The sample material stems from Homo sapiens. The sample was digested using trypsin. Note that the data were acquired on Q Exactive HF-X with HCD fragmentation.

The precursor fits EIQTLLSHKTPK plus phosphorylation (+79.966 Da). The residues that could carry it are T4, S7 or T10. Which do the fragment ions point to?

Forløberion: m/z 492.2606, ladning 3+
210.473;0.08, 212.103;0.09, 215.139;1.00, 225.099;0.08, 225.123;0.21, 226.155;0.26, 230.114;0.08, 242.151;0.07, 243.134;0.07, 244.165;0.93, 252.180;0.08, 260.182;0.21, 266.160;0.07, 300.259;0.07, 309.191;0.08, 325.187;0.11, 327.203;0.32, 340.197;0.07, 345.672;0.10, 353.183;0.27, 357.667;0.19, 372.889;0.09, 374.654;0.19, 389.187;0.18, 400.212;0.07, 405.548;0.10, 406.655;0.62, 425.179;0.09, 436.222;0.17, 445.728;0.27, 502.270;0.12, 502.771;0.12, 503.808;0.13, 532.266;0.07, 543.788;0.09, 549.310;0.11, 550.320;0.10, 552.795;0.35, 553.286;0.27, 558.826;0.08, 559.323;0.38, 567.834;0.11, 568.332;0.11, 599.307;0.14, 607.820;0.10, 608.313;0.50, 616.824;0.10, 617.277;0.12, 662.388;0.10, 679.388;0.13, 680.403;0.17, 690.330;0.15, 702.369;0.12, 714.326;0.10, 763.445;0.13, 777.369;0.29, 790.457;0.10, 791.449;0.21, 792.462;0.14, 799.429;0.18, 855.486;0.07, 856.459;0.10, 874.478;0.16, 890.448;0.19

For y5^2 at 345.672, y3 at 425.179 and y5 at 690.330, T10 gives a match and placement on S7 gives none. The ion evidence from y7^2 at 445.728, y6 at 777.369 and y7 at 890.448 matches a modified T10 and not a modification on T4. The position is T10, as in EIQTLLSHKT(+79.97)PK.

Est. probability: 99%
Fragment ions: 212.103 is int QT-H2O | 215.139 is a2 | 225.099 is int SH | 225.123 is b2-H2O | 226.155 is y2-H2O | 230.114 is int QT | 242.151 is int IQ | 243.134 is b2 | 244.165 is y2 | 266.160 is int HK | 327.203 is y3-H3PO4 | 340.197 is y6-H3PO4^2 | 345.672 is y5^2 | 353.183 is b3-H2O | 389.187 is y6^2 | 425.179 is y3 | 445.728 is y7^2 | 502.270 is y8^2 | 502.771 is y8^2 isotope | 503.808 is y9-H3PO4^2 | 543.788 is y9-H2O^2 | 552.795 is y9^2 | 567.834 is y10-H3PO4^2 | 568.332 is y10-H3PO4^2 isotope | 607.820 is y10-H2O^2 | 608.313 is y10-NH3^2 | 616.824 is y10^2 | 679.388 is y6-H3PO4 | 680.403 is b6-H2O | 690.330 is y5 | 777.369 is y6 | 890.448 is y7